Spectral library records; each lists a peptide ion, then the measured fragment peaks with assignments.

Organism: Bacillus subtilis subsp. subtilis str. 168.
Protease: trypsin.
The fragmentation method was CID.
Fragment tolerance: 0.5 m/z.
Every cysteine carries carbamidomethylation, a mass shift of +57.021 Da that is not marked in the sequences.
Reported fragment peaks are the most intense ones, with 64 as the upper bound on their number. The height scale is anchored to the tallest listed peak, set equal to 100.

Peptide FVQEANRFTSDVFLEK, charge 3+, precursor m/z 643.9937
219.13: 5 (a2)
247.13: 3 (b2)
343.18: 2
375.28: 2
414.58: 2
415.49: 2
423.50: 3 (b7^2)
428.31: 2
438.35: 2
456.19: 4
474.35: 2
497.04: 3 (b8^2)
513.29: 2
528.48: 2
538.24: 2
544.50: 2
547.33: 4
550.13: 5
556.22: 14 (y14-18^3)
562.12: 15 (y14^3)
574.96: 2
585.64: 2
586.78: 2
591.65: 4
598.68: 4
600.38: 2
605.50: 2
609.03: 14
615.52: 2
617.45: 3 (y5-18)
621.31: 2
625.40: 3
626.36: 7
627.31: 2
631.42: 1
632.36: 4
634.33: 2
635.19: 4
636.06: 2
659.54: 2
678.60: 8 (y11^2)
709.69: 2
714.14: 12 (y12^2)
743.24: 2
750.43: 2 (y6)
766.31: 2
769.73: 4
778.70: 26 (y13^2)
779.63: 2
787.56: 2
823.33: 2
824.25: 2
825.37: 2
833.84: 13 (y14-18^2 or y14-17^2)
834.59: 7
837.51: 8 (y7)
838.64: 3 (y7 isotope)
842.70: 100 (y14^2)
843.50: 6
861.21: 10
892.36: 6
917.83: 2
938.63: 4 (y8)
944.78: 2
Estimated confidence: firm